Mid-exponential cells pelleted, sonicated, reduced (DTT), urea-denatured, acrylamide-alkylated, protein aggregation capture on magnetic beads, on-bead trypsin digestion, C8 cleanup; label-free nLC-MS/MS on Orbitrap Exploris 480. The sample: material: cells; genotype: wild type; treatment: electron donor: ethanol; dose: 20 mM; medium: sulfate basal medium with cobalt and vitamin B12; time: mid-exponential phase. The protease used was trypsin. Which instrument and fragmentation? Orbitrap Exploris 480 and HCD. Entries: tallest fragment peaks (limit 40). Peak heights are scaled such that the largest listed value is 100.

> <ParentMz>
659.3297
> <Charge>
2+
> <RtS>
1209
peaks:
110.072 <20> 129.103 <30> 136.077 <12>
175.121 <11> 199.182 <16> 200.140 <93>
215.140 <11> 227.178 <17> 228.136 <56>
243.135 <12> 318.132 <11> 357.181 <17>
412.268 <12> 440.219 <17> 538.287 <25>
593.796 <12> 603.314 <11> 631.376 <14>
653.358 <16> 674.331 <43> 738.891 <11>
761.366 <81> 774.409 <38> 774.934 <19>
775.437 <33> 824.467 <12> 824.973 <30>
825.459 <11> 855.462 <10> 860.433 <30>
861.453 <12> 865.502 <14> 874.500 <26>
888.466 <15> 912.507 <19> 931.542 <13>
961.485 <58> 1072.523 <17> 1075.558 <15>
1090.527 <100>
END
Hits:
- NIETVSPEAMAR | very strong
PTMs: none
Precursor mass error: +4.1 ppm
Explained intensity: 55%
Bonds covered: 6 of 11
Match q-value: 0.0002
Measured neutral mass: 1316.645 Da
Order taken from the database: N1-I2, P7-A11
Fragment ions:
175.121,y1
674.331,y6
761.366,y7
860.433,y8
961.485,y9
1090.527,y10
228.136,b2
357.181,b3
1072.523,y10-18
593.796,y11-17^2
440.219,b4-18
200.140,a2
215.140,int IE-28
243.135,int IE